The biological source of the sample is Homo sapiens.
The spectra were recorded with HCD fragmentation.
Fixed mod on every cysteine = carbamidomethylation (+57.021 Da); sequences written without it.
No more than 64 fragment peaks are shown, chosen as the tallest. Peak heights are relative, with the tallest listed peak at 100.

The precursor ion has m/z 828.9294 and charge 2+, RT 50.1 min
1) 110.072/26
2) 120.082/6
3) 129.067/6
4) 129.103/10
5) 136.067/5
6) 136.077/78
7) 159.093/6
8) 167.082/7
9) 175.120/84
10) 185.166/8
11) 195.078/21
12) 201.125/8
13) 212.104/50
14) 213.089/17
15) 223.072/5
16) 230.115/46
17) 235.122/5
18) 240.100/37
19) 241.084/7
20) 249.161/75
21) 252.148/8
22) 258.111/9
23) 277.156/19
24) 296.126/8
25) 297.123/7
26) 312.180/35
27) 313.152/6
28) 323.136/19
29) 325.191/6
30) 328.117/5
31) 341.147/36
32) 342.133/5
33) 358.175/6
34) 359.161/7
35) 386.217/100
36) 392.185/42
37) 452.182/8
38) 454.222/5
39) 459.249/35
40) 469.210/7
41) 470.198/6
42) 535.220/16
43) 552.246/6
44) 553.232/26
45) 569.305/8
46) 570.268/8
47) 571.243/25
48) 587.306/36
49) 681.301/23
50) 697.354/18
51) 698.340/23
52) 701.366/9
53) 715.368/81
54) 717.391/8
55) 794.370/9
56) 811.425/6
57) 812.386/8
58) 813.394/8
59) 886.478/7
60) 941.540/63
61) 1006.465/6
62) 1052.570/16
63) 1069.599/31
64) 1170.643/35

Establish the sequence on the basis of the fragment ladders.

The precursor m/z of 828.9294 at charge 2+ translates to a neutral mass of 1655.844 Da.

y series, read from the C-terminus, beginning at water plus a proton (19.018):
y1 175.120: +156.102 = R
y2 312.180: +137.060 = H
y3 459.249: +147.069 = F
y4 587.306: +128.057 = Q
y5 715.368: +128.062 = Q
y7 941.540: +226.172 = a gap consistent with L/I + L/I
y8 1069.599: +128.059 = Q
y9 1170.643: +101.044 = T
MH+ minus the last y ion: 486.21 = a stretch that the mass alone does not identify

Reading from the N-terminal end, the b series starts at a proton (1.007):
b2 258.111: +257.104 = a gap consistent with A + W, or E + Q
b3 359.161: +101.050 = T

Joining the ladders at b 359.161 and y 1170.643: 128.05 = Q

Putting the steps together: {257.104}TQTQ{226.172}QQFHR. This is not a full sequence.

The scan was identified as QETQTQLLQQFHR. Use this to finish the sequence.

257.104: QE, 257.101 by calculation
226.172: LL, 226.168 by calculation
Whole peptide: calculated 1655.838 Da, measured 1655.844.

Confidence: 0.99
Interpreted peaks: 110.072: immonium H; 120.082: immonium F; 175.120: y1; 230.115: a2; 240.100: b2-H2O; 241.084: b2-NH3; 258.111: b2; 312.180: y2; 341.147: b3-H2O; 342.133: b3-NH3; 358.175: int(QTQ); 359.161: b3; 459.249: y3; 469.210: b4-H2O; 571.243: b5-NH3; 587.306: y4; 698.340: y5-NH3; 715.368: y5; 811.425: y6-NH3; 812.386: b7-NH3; 813.394: b7-NH3 isotope; 941.540: y7; 1052.570: y8-NH3; 1069.599: y8; 1170.643: y9
Likely also present: YIDIYSASWGPDDDGKTVDGPGR, charge 3, m/z 828.72; its peaks: 277.156: b2; 386.217: y4; 392.185: b3; 701.366: y7; 886.478: y9